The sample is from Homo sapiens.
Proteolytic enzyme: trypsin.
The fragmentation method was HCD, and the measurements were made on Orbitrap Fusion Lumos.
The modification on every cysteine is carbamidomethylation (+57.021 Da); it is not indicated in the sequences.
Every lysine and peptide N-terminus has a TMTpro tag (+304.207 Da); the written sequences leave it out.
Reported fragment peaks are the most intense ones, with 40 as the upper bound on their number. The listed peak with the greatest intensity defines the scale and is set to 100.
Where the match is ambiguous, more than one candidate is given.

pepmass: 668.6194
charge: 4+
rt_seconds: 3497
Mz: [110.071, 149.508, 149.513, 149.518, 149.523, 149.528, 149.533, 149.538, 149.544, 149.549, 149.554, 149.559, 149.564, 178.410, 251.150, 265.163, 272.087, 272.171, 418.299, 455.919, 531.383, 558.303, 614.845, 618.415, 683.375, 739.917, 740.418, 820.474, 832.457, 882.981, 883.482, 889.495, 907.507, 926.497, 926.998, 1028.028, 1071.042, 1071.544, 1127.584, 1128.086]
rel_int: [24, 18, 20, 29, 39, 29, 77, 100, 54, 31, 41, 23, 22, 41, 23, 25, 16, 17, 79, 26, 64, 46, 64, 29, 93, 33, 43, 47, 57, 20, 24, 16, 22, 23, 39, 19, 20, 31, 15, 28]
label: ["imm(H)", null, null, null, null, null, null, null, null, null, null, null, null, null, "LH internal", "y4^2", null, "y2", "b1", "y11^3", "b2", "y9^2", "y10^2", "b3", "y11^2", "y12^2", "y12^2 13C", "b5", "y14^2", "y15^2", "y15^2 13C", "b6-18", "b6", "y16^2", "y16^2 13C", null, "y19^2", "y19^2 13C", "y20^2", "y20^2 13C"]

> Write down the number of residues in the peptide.
Peptide length = 21 residues.

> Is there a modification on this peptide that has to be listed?
No, nothing to report.

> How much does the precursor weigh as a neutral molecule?
With 1.00728 as the proton mass, (m/z − 1.00728) × 4 = 2670.448 Da.

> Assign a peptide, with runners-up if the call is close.
* IISSDSTGQLHLLMVNETRPR [99%]

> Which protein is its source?
Diphthine methyltransferase (DPH7, Q9BTV6), residues 164 to 184.

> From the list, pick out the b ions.
b1, b2, b3, b5 and b6.

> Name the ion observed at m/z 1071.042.
Ion y19^2 is the peak at m/z 1071.042: the last 19 residues (SSDSTGQLHLLMVNETRPR), charge 2+.

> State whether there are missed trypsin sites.
Missed cleavages: none.